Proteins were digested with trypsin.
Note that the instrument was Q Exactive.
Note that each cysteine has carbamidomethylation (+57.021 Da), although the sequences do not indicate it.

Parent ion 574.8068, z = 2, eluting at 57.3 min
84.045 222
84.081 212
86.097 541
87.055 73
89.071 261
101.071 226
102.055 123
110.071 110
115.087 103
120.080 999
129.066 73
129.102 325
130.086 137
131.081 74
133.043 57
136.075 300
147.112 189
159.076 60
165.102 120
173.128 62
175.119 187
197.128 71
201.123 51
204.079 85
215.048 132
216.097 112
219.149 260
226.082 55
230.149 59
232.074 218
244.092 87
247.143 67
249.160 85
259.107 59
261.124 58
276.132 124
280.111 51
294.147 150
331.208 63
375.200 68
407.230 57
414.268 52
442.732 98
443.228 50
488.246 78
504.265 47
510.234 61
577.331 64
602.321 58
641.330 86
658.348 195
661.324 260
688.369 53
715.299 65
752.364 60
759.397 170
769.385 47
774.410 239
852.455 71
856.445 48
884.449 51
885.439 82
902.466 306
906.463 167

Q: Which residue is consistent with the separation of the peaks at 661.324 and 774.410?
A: The distance between the peaks is 113.086, which fits the residue mass of leucine or isoleucine (L/I), 113.084.

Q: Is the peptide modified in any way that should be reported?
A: No reportable modification.

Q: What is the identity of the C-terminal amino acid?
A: R (arginine).

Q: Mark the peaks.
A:
84.045 E-H2O immonium
86.097 L/I immonium
87.055 N immonium
101.071 Q immonium
102.055 E immonium
120.080 F immonium
175.119 y1
219.149 a2
247.143 b2
331.208 y3
375.200 b3
442.732 y8-H2O 2+
443.228 y4-NH3
661.324 y6
774.410 y7
884.449 y8-H2O
885.439 y8-NH3
902.466 y8

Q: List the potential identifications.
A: FVQLSNEGVR - 0.99